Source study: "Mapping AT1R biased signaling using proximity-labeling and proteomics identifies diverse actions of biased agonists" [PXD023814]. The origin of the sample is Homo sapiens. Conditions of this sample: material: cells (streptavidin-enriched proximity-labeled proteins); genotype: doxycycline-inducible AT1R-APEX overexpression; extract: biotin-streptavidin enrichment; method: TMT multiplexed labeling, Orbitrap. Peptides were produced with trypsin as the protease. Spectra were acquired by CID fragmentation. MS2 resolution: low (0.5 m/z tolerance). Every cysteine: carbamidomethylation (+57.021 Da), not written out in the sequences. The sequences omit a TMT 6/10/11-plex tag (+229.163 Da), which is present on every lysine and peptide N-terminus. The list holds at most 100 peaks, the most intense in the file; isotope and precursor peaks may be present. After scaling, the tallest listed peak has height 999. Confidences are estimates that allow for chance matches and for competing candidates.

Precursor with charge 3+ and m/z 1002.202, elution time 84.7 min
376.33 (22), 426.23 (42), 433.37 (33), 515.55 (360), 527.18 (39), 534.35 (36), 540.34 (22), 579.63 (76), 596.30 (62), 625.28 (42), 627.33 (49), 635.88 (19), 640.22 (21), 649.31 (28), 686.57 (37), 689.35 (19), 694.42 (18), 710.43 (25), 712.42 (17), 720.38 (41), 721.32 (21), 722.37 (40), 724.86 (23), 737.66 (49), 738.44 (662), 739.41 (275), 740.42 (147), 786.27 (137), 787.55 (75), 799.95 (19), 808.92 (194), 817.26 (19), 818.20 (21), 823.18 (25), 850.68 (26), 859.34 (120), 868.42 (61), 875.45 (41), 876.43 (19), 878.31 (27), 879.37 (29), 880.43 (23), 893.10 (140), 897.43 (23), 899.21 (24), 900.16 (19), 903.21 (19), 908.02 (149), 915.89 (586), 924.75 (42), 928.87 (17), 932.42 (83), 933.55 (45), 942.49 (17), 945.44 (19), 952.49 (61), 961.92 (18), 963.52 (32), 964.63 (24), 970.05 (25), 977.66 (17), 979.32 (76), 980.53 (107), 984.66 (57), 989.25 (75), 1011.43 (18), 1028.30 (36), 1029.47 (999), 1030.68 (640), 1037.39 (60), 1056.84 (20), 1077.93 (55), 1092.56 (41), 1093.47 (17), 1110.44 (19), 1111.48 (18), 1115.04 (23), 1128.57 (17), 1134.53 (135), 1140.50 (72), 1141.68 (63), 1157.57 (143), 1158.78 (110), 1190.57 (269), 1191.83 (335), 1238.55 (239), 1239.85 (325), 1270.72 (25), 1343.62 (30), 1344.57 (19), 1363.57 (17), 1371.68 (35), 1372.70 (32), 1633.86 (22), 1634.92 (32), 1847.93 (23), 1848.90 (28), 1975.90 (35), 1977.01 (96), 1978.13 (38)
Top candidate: FFTIPQNLPCSVTLQPGPEDTGK, probability 99%
PTMs: only the fixed ones
Elemental formula: C130[13C]8H216N30[15N]2O40S
Theoretical neutral mass: 3003.5781 Da
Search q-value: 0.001
From protein: Beta-arrestin-2 (ARRB2, P32121)
Position in protein: 117-139
Species: Homo sapiens
Peptide ends: one end was not made by the enzyme
Ion assignments:
- y8, 1029.47
- b4, 738.44
- b14-H2O++ or b14-NH3++, 915.89
- y8++, 515.55
- b4 13C, 739.41
- b8 or y20++, 1190.57
- b12-H2O++ or b12-NH3++, 808.92
- y15++, 908.02
- y9, 1157.57
- y19++, 1134.53
- y14++, 859.34
- y7, 932.42
- y9-NH3, 1140.50
- y9-NH3 13C, 1141.68
- y7 13C, 933.55
- b3, 625.28
- b4-H2O, 720.38
- y6, 875.45
- y3, 534.35
- y11, 1371.68
- b15, 1975.90
- y2, 433.37
- b6, 963.52
- y11 13C, 1372.70
- b14 13C, 1848.90
- y4, 649.31
- a4, 710.43
- b14, 1847.93
- b12, 1633.86
- y1, 376.33
- b4-H2O 13C, 721.32
- y6 13C, 876.43